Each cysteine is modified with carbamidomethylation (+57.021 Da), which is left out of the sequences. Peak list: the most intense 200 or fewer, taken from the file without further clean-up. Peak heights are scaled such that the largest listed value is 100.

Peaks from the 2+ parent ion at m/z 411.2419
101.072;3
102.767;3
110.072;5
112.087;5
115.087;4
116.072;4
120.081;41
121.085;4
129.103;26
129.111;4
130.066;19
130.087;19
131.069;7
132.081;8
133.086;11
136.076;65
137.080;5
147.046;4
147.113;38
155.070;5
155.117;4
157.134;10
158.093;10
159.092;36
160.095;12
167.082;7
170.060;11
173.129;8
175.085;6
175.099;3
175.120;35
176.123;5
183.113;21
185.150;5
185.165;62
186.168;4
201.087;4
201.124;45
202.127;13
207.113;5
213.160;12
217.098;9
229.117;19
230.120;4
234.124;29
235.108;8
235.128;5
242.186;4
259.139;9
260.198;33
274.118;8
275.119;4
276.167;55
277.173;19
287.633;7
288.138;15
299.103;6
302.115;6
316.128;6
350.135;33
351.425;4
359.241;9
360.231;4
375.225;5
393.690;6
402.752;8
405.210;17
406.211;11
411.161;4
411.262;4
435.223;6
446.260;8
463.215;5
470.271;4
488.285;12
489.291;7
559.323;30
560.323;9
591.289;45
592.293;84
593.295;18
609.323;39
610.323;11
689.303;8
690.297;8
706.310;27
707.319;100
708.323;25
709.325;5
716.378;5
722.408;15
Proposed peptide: VLYADIK, probability 0.99
Mods: none
Formula: C39H64N8O11
Mass error: -0.3 ppm
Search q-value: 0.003
Source protein: Heterogeneous nuclear ribonucleoprotein M (HNRNPM, P52272)
Position in protein: 679-685
Organism: Homo sapiens
Specificity: one end was not made by the enzyme
Residues whose order the peaks leave open: none
Peak identities:
y1-H2O 129.10
y1-NH3 130.09
immonium Y 136.08
immonium Y iso1 137.08
y1 147.11
a2 185.17
a2 iso1 186.17
b2 213.16
y2-H2O 242.19
y2 260.20
internal YAD 350.14
y3 375.23
y4 446.26
y5-NH3 592.29
y5-NH3 iso1 593.30
y5 609.32
y5 iso1 610.32
y6 722.41

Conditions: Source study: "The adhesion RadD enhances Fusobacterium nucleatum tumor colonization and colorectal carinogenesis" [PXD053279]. In terms of species, the sample is from Homo sapiens. The sample: strain: HCT116 (prey membrane proteins); material: streptavidin pull-down eluate; genotype: wild type F. nucleatum bait; treatment: bait: biotinylated F. nucleatum membrane proteins. The digesting enzyme was trypsin. MS2 spectra: HCD, acquired on Q Exactive HF.